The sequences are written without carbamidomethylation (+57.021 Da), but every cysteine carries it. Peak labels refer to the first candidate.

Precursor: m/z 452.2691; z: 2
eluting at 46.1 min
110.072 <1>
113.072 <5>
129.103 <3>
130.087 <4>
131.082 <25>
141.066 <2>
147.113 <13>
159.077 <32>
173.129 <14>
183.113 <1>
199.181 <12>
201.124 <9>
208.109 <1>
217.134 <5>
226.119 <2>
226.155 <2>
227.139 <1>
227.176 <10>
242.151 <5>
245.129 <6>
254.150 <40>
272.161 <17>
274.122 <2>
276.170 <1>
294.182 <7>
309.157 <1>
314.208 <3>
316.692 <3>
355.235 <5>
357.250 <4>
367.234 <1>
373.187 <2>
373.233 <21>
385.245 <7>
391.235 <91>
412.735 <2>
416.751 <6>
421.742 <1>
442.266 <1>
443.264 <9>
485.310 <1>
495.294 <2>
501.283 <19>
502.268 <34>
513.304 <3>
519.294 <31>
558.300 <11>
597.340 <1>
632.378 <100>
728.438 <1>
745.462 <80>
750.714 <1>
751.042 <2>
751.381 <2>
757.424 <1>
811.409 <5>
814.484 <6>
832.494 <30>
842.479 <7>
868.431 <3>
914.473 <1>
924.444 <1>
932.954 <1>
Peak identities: y1 (147.113), y2 (294.182), y3 (391.235), y4 (519.294), y5 (632.378), y5^2 (316.692), y6 (745.462), y6^2 (373.233), y7 (832.494), y7^2 (416.751), b2 (159.077), b3 (272.161), b4 (385.245), b5 (513.304), b7 (757.424), y1-H2O (129.103), y1-NH3 (130.087), y2-H2O (276.170), y4-H2O (501.283), y4-NH3 (502.268), y6-NH3 (728.438), y7-H2O (814.484), b2-H2O (141.066), b3-H2O (254.150), b4-H2O (367.234), b5-H2O (495.294), a2 (131.082), a4 (357.250), a5 (485.310), precursor-H2O^2 (443.264), SL-CO internal (173.129), SL-H2O internal (183.113), LL-CO internal (199.181), SL internal (201.124), PF-CO internal (217.134), QP internal (226.119), LL internal (227.176), LQ internal (242.151), PF internal (245.129), SLL internal (314.208), LLQ internal (355.235), QPF internal (373.187), SLLQ internal (442.266)
Sequences that fit:
- ASLLQPFK (0.99)
PTMs: none
Elemental formula: C43H70N10O11
Error: +1.2 ppm
Share of listed intensity explained: 93%
Bond coverage: 7 of 7
Source protein: NAD kinase (NADK, O95544)
Observed mass: 902.524 Da

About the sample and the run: Sample origin: Homo sapiens. Precursors were fragmented using HCD.